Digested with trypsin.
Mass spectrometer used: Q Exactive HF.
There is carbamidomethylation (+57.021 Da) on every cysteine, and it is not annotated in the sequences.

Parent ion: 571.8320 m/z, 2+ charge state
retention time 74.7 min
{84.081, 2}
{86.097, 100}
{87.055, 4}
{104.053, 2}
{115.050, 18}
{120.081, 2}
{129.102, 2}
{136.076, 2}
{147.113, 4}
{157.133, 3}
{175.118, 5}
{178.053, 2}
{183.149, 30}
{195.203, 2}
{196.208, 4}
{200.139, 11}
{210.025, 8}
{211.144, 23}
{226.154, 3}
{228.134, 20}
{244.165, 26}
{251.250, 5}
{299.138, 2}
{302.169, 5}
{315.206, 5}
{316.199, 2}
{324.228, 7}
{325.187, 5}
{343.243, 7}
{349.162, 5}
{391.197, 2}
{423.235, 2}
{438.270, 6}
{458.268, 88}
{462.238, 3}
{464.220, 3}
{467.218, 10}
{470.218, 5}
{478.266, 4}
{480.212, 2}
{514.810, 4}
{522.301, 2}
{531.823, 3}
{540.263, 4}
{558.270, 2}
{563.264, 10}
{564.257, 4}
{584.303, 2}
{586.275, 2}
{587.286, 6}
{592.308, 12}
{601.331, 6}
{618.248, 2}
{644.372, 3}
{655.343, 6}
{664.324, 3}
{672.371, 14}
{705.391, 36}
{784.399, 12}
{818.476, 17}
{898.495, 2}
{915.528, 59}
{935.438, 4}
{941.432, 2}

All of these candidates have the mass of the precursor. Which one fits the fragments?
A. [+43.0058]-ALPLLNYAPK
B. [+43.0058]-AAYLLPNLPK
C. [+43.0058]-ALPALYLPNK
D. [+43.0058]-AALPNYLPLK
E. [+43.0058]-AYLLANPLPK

Choice A ([+43.0058]-ALPLLNYAPK).

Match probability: 0.85
Assigned peaks: 84.081 Imm-K-17, 86.097 Imm-L/I, 87.055 a1, 115.050 b1, 129.102 y1-18, 136.076 Imm-Y, 147.113 y1, 183.149 internal-LP-28, 200.139 a2, 211.144 internal-LP, 226.154 y2-18, 228.134 b2, 244.165 y2, 324.228 internal-LPL, 325.187 b3, 391.197 internal-LNY, 438.270 b4, 458.268 y8^2, 478.266 y4, 514.810 y9^2, 592.308 y5, 601.331 internal-PLLNY, 672.371 internal-PLLNYA, 705.391 y6, 818.476 y7, 898.495 y8-17, 915.528 y8